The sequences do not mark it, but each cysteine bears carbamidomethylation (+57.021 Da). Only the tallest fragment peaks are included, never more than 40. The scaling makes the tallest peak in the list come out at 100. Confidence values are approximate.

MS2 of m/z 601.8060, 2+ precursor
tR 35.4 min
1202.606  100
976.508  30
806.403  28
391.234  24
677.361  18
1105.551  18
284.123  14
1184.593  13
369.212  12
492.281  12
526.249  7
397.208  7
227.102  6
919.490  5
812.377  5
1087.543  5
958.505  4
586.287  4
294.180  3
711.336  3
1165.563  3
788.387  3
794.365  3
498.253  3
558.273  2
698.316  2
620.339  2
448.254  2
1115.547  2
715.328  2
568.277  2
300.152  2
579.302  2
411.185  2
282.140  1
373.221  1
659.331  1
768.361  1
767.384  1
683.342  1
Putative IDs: {"PEGIEGQTPFK": "almost certain, 99%"}
Mods: none
Formula: C54H83N13O18
Theoretical neutral mass: 1201.5979 Da
Cleavages seen: 9 of 10
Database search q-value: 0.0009
Organism: Caulobacter vibrioides
Precursor neutral mass: 1201.597 Da
Stretches of unproven order: F10-K11
Assignments: {"294.180": "y2", "391.234": "y3", "492.281": "y4", "620.339": "y5", "677.361": "y6", "806.403": "y7", "919.490": "y8", "976.508": "y9", "1105.551": "y10", "227.102": "b2", "284.123": "b3", "397.208": "b4", "526.249": "b5", "711.336": "b7", "812.377": "b8", "373.221": "y3-H2O", "788.387": "y7-H2O", "958.505": "y9-H2O", "1087.543": "y10-H2O", "794.365": "b8-H2O", "369.212": "a4", "498.253": "a5", "1202.606": "parent"}

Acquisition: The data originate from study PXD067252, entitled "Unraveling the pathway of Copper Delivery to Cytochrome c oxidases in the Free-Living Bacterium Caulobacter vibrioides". Sample species: Caulobacter vibrioides NA1000. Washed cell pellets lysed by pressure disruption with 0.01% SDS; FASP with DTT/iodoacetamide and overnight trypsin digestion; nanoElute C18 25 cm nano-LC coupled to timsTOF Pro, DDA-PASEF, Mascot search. Conditions of this sample: strain: NA1000; material: whole cells. Digestion: trypsin. The instrument used was timsTOF Pro.